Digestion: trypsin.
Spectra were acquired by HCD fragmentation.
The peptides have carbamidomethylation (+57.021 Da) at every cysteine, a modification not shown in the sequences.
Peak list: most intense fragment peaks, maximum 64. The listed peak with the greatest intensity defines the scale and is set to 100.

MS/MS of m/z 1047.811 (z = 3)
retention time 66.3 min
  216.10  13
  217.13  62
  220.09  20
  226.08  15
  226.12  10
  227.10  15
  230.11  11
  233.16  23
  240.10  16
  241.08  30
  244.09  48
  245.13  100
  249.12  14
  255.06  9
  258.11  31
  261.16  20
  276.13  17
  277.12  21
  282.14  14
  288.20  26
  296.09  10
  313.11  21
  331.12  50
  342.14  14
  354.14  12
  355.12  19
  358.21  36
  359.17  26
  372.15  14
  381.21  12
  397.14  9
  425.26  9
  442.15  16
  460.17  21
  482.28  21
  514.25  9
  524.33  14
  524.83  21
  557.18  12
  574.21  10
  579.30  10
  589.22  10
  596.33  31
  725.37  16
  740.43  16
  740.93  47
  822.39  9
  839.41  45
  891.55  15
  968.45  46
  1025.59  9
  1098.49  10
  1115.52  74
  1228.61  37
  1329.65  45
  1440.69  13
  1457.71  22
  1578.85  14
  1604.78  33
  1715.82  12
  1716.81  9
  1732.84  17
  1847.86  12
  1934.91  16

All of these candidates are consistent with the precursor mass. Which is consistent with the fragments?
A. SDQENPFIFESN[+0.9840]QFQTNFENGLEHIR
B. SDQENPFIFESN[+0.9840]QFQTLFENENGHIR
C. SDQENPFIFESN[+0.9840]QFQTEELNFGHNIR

B = SDQENPFIFESN[+0.9840]QFQTLFENENGHIR.

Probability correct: 85%
Not ruled out: SDQENPFIFESNQ[+0.9840]FQTLFENENGHIR, probability 10%
Peak annotations (top candidate): 288.20 = y2, 425.26 = y3, 482.28 = y4, 596.33 = y5, 725.37 = y6, 839.41 = y7, 968.45 = y8, 1115.52 = y9, 1228.61 = y10, 1329.65 = y11, 1457.71 = y12, 1604.78 = y13, 1732.84 = y14, 1847.86 = y15, 1934.91 = y16, 331.12 = b3, 460.17 = b4, 574.21 = b5, 579.30 = y5-NH3, 822.39 = y7-NH3, 1098.49 = y9-NH3, 1440.69 = y12-NH3, 1715.82 = y14-NH3, 313.11 = b3-H2O, 442.15 = b4-H2O, 557.18 = b5-NH3, 216.10 = internal DQ-CO, 217.13 = internal PF-CO, 230.11 = internal QT, 233.16 = internal FI-CO, 240.10 = internal QE-H2O, 244.09 = internal DQ, 245.13 = internal PF, 249.12 = internal FE-CO, 258.11 = internal QE, 261.16 = internal FI, 276.13 = internal QF, 277.12 = internal FE, 354.14 = internal QEN-H2O, 358.21 = internal PFI, 359.17 = internal NPF, 372.15 = internal QEN